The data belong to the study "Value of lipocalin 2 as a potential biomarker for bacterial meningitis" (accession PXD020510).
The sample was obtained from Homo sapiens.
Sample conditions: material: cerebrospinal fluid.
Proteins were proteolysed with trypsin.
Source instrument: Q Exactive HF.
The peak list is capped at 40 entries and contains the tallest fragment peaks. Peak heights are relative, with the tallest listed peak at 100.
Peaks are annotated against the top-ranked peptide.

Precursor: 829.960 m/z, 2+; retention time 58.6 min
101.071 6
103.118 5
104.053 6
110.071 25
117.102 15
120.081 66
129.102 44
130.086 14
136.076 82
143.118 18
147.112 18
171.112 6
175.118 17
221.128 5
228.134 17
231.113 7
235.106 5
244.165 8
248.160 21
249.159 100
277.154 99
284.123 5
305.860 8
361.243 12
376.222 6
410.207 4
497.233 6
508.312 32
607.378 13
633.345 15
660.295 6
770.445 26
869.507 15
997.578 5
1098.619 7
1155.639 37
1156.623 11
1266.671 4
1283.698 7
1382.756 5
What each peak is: imm. Q at 101.071 | imm. F at 120.081 | y1-H2O at 129.102 | y1-NH3 at 130.086 | imm. Y at 136.076 | y1 at 147.112 | internal-VQ at 228.134 | y2 at 248.160 | a2 at 249.159 | b2 at 277.154 | y3 at 361.243 | b3 at 376.222 | internal-YVF at 410.207 | y4 at 508.312 | y5 at 607.378 | y11-H2O++ at 633.345 | y6 at 770.445 | y7 at 869.507 | y8 at 997.578 | y9 at 1098.619 | y10 at 1155.639 | y11-NH3 at 1266.671 | y11 at 1283.698 | y12 at 1382.756
Proposed sequence: YLVQGTQVYVFLTK
Probability: 99%
Formula: C80H123N17O21
Calculated mass: 1657.9079 Da
Cleavages seen: 12 of 13
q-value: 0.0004
Protein's organism: Homo sapiens
Neutral mass: 1657.905 Da
Cleavage: one end was not made by the enzyme